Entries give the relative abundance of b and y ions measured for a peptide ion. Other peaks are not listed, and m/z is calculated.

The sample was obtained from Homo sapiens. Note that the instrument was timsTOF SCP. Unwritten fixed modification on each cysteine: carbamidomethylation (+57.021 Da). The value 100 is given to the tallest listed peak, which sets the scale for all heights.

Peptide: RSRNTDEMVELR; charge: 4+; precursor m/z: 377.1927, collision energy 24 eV
```
[365.683, 100] b6^2+
[417.246, 96] y3
[430.204, 49] b7^2+
[495.725, 60] b8^2+
[516.314, 32] y4
```

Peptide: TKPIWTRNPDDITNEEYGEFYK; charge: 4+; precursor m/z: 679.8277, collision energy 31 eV
```
[403.690, 100] y6^2+
[440.287, 21] b4
[457.245, 31] y3
[499.283, 50] b8^2+
[586.287, 16] y4
[626.366, 41] b5
[643.309, 26] y5
[662.836, 45] b11^2+
[719.378, 44] b12^2+
[769.902, 42] b13^2+
[806.372, 70] y6
[826.923, 42] b14^2+
[917.394, 29] y15^2+
[935.415, 27] y7
[955.966, 41] b16^2+
[1064.457, 29] y8
```

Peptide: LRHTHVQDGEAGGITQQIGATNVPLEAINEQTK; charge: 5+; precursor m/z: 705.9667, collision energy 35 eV
```
[248.160, 52] y2
[270.192, 22] b2
[323.183, 55] b5^2+
[407.251, 29] b3
[436.746, 39] b7^2+
[466.738, 42] y8^2+
[494.260, 37] b8^2+
[505.262, 84] y4
[508.299, 29] b4
[523.280, 59] y9^2+
[571.806, 46] y10^2+
[587.292, 26] b10^2+
[619.305, 54] y5
[621.340, 29] y11^2+
[622.810, 71] b11^2+
[645.358, 59] b5
[651.321, 56] b12^2+
[679.832, 81] b13^2+
[732.389, 29] y6
[736.374, 100] b14^2+
[744.426, 25] b6
[786.898, 36] b15^2+
[803.426, 49] y7
[850.927, 39] b16^2+
[872.485, 51] b7
[914.956, 39] b17^2+
[932.468, 69] y8
[987.512, 25] b8
[1000.009, 34] b19^2+
[1045.552, 22] y9
[1142.605, 33] y10
[1143.073, 47] b22^2+
[1527.801, 18] y14
```

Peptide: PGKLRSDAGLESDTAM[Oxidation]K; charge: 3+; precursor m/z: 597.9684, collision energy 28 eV
```
[377.714, 49] b7^2+
[413.233, 100] b8^2+
[466.233, 43] y4
[498.285, 57] b10^2+
[562.807, 62] b11^2+
[663.836, 47] b13^2+
[668.292, 45] y6
[749.878, 31] b15^2+
[754.421, 22] b7
[797.335, 24] y7
[825.458, 21] b8
[847.923, 40] y16^2+
[910.419, 4] y8
```

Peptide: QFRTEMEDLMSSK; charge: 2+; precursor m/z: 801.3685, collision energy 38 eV
```
[234.145, 84] y2
[276.134, 57] b2
[321.177, 74] y3
[452.217, 99] y4
[565.301, 72] y5
[662.326, 19] b5
[680.328, 100] y6
[793.366, 73] b6
[809.371, 44] y7
[1037.436, 86] b8
[1069.454, 64] y9
[1150.520, 69] b9
[1281.560, 56] b10
[1455.624, 21] b12
```

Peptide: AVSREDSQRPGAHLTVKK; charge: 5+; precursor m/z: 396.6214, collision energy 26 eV
```
[275.208, 58] y2
[294.708, 62] y5^2+
[373.177, 42] b7^2+
[374.276, 47] y3
[414.246, 34] b4
[475.324, 100] y4
[475.793, 54] y9^2+
[588.408, 25] y5
[592.294, 81] b11^2+
[627.813, 32] b12^2+
[658.315, 41] b6
[696.342, 52] b13^2+
[718.902, 32] y13^2+
[725.467, 24] y6
```